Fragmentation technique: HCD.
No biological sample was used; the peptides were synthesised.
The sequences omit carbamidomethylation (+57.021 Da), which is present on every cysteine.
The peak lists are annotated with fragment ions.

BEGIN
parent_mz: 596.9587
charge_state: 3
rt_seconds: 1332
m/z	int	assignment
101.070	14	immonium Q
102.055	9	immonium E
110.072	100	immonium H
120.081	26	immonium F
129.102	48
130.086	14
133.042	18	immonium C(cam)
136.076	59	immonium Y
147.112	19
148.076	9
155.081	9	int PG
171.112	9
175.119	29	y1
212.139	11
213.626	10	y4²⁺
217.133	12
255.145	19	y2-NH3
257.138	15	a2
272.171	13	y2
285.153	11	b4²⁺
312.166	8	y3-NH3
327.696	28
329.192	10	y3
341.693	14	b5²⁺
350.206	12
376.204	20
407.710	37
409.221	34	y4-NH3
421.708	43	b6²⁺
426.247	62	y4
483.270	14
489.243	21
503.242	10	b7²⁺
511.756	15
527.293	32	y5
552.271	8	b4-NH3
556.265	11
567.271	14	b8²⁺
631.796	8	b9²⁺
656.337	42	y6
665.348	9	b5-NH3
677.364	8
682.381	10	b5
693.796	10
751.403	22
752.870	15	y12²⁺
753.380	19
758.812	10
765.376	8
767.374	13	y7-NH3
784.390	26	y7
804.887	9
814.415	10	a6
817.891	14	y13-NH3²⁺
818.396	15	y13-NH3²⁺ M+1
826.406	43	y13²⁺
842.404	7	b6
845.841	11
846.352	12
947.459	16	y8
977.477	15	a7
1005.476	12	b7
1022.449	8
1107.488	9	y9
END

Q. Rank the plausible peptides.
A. HFRQLCYQETPGPR [almost certain]

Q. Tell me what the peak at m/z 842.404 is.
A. m/z 842.404 is assigned as b6, that is, the first 6 residues (HFRQLC), charge 1+.